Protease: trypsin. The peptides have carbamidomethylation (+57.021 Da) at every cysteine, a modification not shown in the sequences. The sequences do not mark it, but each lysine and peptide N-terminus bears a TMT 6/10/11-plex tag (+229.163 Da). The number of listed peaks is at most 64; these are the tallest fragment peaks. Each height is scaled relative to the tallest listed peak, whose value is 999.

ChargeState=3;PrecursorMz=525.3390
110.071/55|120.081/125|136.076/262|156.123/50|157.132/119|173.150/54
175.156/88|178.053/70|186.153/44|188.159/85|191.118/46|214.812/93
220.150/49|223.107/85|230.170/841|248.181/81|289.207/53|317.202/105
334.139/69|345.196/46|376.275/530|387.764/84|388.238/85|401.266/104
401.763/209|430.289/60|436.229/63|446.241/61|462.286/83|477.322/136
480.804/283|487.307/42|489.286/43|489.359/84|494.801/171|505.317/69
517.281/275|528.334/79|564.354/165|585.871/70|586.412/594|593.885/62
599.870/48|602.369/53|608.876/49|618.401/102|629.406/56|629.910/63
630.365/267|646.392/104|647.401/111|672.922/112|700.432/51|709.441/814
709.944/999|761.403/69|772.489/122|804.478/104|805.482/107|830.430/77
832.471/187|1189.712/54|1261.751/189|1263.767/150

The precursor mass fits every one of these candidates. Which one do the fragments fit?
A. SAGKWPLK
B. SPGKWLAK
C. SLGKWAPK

Option A: SAGKWPLK. Matched b and y ions by option: 11 for A, 5 for B and 6 for C.

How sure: confident, 99%
Assignments: tag ion 230.170, a1 289.207, b1 317.202, y1 376.275, b2 388.238, b4^2 401.763, y2 489.359, b5^2 494.801, y3 586.412, y6^2 593.885, b7^2 599.870, y7^2 629.406, y7^2 13C 629.910, y4 772.489